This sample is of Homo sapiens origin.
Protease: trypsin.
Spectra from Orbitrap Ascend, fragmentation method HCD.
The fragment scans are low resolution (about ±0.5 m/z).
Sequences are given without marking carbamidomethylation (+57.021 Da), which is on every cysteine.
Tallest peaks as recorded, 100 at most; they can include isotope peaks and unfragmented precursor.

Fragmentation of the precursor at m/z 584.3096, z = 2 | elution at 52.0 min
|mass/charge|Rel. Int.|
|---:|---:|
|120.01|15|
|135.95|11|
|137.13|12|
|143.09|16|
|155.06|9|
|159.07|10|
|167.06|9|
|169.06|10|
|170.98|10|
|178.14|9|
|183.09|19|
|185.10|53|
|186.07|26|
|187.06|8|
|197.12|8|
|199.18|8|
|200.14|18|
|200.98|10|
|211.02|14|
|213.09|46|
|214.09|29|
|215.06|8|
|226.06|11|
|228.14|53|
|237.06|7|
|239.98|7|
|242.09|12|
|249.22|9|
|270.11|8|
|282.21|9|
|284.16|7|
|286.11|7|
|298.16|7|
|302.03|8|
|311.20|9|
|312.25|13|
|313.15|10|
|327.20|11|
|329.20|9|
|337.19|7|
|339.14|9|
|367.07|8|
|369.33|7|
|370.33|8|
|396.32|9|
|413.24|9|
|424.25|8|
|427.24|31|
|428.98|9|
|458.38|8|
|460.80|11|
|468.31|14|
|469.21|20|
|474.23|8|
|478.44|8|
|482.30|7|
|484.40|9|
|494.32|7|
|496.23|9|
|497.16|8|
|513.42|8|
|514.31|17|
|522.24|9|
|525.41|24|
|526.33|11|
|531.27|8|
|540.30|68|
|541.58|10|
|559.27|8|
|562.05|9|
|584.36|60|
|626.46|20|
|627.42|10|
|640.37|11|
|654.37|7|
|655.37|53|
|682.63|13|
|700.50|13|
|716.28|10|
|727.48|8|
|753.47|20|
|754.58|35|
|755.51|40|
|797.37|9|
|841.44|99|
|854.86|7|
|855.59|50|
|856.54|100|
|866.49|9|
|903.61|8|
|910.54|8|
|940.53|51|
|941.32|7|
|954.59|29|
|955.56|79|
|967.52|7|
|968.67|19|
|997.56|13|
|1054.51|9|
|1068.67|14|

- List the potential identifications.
  #1 LNVWDIGGQR(+10): 0.99

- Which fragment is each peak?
  159.07 imm. W, 185.10 y1, 200.14 a2, 228.14 b2, 327.20 b3, 370.33 y3, 427.24 y4, 496.23 b4-NH3, 513.42 b4, 540.30 y5, 655.37 y6, 841.44 y7, 855.59 b8, 940.53 y8, 1054.51 y9

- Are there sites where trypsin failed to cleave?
  Count: 0.

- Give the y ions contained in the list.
  y1, y3, y4, y5, y6, y7, y8 and y9.

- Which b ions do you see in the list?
  b2, b3, b4 and b8.

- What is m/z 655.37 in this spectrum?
  m/z 655.37 represents y6, namely the last 6 residues (DIGGQR), charge 1+.